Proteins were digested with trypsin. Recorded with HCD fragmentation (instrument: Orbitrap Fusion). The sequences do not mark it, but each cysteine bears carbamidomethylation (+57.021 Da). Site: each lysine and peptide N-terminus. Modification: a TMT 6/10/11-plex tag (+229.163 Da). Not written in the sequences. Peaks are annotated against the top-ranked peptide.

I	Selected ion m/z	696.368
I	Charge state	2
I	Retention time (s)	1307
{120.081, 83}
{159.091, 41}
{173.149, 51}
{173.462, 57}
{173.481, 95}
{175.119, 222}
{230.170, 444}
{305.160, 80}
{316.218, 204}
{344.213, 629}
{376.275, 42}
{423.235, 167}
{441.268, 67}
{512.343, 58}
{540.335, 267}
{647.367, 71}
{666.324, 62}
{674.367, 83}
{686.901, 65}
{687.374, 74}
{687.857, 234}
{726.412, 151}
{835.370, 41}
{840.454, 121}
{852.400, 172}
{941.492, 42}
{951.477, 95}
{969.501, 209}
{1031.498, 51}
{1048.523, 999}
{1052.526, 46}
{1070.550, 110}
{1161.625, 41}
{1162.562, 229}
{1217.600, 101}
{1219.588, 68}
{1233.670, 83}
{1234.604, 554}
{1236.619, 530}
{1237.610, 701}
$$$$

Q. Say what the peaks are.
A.
120.081	imm F
159.091	imm W
175.119	y1
230.170	whole tag
305.160	y2-NH3
316.218	a1
344.213	b1
423.235	y3
441.268	b2
512.343	a3
540.335	b3
666.324	y5
687.857	precursor-NH3++
726.412	b4
835.370	y6-NH3
840.454	b5
852.400	y6
951.477	y7
969.501	b6
1031.498	y8-NH3
1048.523	y8
1052.526	b7-H2O
1070.550	b7

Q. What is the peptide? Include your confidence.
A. NPVWNETFR 99%

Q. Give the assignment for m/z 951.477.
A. The ion y7 gives the peak at m/z 951.477; it corresponds to the last 7 residues (VWNETFR), charge 1+.

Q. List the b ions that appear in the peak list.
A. b1, b2, b3, b4, b5, b6 and b7.

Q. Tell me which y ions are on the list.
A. y1, y3, y5, y6, y7 and y8.